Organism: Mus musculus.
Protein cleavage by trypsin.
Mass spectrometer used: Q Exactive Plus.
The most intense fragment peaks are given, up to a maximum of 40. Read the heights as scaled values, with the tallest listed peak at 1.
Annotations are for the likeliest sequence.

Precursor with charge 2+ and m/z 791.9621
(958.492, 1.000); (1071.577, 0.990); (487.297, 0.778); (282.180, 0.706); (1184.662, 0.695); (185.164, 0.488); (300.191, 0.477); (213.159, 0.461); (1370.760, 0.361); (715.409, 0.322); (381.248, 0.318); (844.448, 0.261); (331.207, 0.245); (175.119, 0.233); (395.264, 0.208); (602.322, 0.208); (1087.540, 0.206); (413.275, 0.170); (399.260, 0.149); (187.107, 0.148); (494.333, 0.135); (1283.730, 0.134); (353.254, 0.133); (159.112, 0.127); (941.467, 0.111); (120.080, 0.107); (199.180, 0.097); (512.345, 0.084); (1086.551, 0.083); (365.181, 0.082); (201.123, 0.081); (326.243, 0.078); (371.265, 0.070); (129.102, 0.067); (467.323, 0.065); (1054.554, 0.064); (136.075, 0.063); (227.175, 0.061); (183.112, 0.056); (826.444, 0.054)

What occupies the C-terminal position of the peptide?
Arginine, R.

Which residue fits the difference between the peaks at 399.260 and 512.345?
A gap of 113.085 fits leucine or isoleucine (L/I), residue mass 113.084.

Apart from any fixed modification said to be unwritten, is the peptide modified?
No.

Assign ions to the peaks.
175.119 (y1) | 331.207 (y3) | 487.297 (y5) | 602.322 (y6) | 715.409 (y7) | 844.448 (y8) | 958.492 (y9) | 1071.577 (y10) | 1184.662 (y11) | 1283.730 (y12) | 1370.760 (y13) | 213.159 (b2) | 300.191 (b3) | 399.260 (b4) | 512.345 (b5) | 826.444 (y8-H2O) | 941.467 (y9-NH3) | 1054.554 (y10-NH3) | 282.180 (b3-H2O) | 381.248 (b4-H2O) | 494.333 (b5-H2O) | 185.164 (a2) | 371.265 (a4) | 159.112 (SV-CO internal) | 183.112 (LS-H2O internal) | 187.107 (SV internal) | 199.180 (LL-CO internal) | 201.123 (LS internal) | 227.175 (LL internal) | 326.243 (VLL internal) | 413.275 (LSVL internal)

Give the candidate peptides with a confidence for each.
VLSVLLNELDGVGVR (99%)

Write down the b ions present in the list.
b2, b3, b4 and b5.

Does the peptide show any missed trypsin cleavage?
No missed cleavages.

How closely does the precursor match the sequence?
That is an error of +0.4 ppm, since the calculated m/z is 791.9618.

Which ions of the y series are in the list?
y1, y3, y5, y6, y7, y8, y9, y10, y11, y12 and y13.